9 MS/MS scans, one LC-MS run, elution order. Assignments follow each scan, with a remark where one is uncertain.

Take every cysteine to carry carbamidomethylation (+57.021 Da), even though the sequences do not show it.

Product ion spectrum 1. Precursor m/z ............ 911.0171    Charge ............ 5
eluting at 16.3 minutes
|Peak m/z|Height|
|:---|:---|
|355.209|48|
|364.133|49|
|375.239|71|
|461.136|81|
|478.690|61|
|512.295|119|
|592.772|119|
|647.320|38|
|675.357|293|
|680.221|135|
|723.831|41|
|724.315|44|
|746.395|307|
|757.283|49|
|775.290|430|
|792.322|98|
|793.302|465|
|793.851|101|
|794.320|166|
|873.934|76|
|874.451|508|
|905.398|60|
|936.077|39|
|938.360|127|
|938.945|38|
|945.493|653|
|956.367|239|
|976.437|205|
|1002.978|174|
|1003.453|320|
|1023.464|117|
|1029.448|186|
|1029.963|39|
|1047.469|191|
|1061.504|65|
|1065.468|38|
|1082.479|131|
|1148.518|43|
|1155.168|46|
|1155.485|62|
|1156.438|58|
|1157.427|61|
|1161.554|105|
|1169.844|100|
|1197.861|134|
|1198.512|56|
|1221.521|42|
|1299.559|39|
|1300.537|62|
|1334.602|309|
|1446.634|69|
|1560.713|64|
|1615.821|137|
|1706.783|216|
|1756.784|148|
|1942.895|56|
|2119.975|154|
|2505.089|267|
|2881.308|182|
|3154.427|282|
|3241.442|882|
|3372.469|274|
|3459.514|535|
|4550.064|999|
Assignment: RMGNANMIDSMIHDGLWDAFNDYHMGITADNVAQAYHISR
Probability correct: 0.90
Marked peaks: 375.239 is y3; 512.295 is y4; 675.357 is y5; 746.395 is y6; 874.451 is y7; 945.493 is y8; 1615.821 is y15; 873.934 is y16++; 1003.453 is b9; 1221.521 is b11; 1334.602 is b12; 793.851 is b14++; 1756.784 is b16; 1942.895 is b17; 1029.448 is b18++; 2505.089 is b22; 1169.844 is b31+++

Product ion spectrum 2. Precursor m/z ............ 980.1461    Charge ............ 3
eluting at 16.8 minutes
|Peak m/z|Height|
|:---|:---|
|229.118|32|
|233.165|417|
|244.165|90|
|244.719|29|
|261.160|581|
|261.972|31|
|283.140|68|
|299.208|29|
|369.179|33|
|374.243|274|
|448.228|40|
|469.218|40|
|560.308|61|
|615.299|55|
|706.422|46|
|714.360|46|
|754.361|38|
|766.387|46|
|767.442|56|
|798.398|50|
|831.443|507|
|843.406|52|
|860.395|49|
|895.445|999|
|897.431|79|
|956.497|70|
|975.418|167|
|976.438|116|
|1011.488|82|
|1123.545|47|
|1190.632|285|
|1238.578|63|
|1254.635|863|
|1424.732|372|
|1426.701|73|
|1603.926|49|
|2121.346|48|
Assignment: GVETDLVEIPANWYLDDLPPM[+15.9949]M[+15.9949]FIK
Probability correct: 0.90
Marked peaks: 798.398 is y6; 895.445 is y7; 448.228 is y7++; 1123.545 is y9; 1238.578 is y10; 615.299 is b6; 714.360 is b7; 843.406 is b8; 956.497 is b9; 1424.732 is b13; 831.443 is y7-CH4SO; 369.179 is b4-H2O; 283.140 is internal PAN; 469.218 is internal PANW

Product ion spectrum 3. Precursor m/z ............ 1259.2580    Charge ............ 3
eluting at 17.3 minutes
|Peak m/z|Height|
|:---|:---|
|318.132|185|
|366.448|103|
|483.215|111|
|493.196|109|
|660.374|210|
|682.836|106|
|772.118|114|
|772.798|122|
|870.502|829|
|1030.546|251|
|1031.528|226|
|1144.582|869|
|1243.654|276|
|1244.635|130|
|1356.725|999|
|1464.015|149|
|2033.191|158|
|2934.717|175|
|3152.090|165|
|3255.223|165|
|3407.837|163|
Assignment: TTDLNNM[+15.9949]CMFDGYTHYLNLVLVNCPIELSGVR
Probability correct: 0.30
Not ruled out: TTDLNNMCM[+15.9949]FDGYTHYLNLVLVNCPIELSGVR (0.30)
Marked peaks, taking the likeliest candidate: 660.374 is y6; 870.502 is y8; 1030.546 is y9; 1144.582 is y10; 1243.654 is y11; 1356.725 is y12; 318.132 is b3

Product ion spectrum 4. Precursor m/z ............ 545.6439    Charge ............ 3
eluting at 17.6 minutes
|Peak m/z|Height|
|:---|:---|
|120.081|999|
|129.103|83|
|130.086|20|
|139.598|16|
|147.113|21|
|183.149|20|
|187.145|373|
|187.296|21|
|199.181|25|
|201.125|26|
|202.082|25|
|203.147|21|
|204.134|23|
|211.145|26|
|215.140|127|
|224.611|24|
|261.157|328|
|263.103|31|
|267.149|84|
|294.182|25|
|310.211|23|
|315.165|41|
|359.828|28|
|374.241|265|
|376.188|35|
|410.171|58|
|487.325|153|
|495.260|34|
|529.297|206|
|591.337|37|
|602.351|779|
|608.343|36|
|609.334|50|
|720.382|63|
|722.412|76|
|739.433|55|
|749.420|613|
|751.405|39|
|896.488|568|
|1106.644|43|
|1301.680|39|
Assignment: TLLNSPLFFDILGGK
Probability correct: 0.99
Marked peaks: 147.113 is y1; 204.134 is y2; 261.157 is y3; 374.241 is y4; 487.325 is y5; 602.351 is y6; 749.420 is y7; 896.488 is y8; 215.140 is b2; 529.297 is b5; 739.433 is b7; 129.103 is y1-H2O; 130.086 is y1-NH3; 310.211 is b3-H2O; 608.343 is b6-H2O; 722.412 is b7-NH3; 187.145 is a2; 183.149 is internal PL-CO; 202.082 is internal NS; 211.145 is internal PL; 263.103 is internal FD; 315.165 is internal LNS; 376.188 is internal FDI; 410.171 is internal FFD; 120.081 is F immonium

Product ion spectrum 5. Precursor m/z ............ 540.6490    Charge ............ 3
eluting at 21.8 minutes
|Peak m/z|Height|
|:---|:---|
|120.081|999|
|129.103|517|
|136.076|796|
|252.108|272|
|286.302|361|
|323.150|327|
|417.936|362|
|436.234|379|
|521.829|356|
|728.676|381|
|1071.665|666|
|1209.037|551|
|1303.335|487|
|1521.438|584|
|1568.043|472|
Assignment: NHALLQYFLIIFK
Probability correct: 0.90
Marked peaks: 252.108 is b2; 323.150 is b3; 436.234 is b4; 129.103 is y1-H2O; 120.081 is F immonium; 136.076 is Y immonium

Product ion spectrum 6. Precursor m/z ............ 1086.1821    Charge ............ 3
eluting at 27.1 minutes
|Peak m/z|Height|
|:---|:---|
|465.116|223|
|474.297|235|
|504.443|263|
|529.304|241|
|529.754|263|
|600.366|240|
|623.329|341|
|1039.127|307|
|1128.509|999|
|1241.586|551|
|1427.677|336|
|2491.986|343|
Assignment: KSPNSFGFVSPHDIGQMWIDQFDWVYR
Probability correct: 0.60
Marked peaks: 623.329 is y4; 1128.509 is y8; 1241.586 is y9; 1427.677 is y10

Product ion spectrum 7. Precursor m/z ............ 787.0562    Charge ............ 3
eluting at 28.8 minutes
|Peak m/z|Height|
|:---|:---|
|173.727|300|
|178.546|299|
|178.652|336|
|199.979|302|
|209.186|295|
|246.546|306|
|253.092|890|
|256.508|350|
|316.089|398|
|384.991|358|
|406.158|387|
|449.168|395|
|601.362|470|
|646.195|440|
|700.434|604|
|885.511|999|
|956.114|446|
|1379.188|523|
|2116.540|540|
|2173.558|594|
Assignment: DHM[+15.9949]DMPSLHSLEHLVAEIIR
Probability correct: 0.35
Not ruled out: DHMDM[+15.9949]PSLHSLEHLVAEIIR (0.25)
Marked peaks, taking the likeliest candidate: 601.362 is y5; 700.434 is y6; 253.092 is b2; 646.195 is b5

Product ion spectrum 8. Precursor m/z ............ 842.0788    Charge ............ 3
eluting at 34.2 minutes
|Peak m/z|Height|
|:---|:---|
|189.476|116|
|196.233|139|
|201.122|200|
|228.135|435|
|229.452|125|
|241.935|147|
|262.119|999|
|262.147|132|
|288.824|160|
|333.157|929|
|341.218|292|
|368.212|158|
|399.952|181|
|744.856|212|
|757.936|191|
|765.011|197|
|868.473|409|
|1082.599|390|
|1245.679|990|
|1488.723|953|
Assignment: FNAFLENLSPLDLENFFNHSR
Probability correct: 0.60
Marked peaks: 262.147 is y2; 1488.723 is y12; 744.856 is y12++; 262.119 is b2; 333.157 is b3; 201.122 is internal LS; 228.135 is internal NL

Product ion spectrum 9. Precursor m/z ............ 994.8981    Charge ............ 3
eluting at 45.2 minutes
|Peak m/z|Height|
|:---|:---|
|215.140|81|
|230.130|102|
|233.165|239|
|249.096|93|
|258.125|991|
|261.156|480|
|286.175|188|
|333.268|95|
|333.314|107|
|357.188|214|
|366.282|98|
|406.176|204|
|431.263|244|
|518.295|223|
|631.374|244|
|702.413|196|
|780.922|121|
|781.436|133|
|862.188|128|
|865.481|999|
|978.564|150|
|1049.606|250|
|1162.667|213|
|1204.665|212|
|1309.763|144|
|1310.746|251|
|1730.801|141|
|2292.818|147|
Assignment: WAVPYADFLSLLLALFIALYAISAVNK
Probability correct: 0.90
Marked peaks: 261.156 is y2; 431.263 is y4; 518.295 is y5; 631.374 is y6; 702.413 is y7; 865.481 is y8; 978.564 is y9; 1049.606 is y10; 1162.667 is y11; 1309.763 is y12; 258.125 is b2; 357.188 is b3; 230.130 is a2

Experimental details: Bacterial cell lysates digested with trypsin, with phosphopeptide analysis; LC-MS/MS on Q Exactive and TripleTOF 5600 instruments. Experimental condition: organism: Helicobacter pylori. Protease for the digest: trypsin.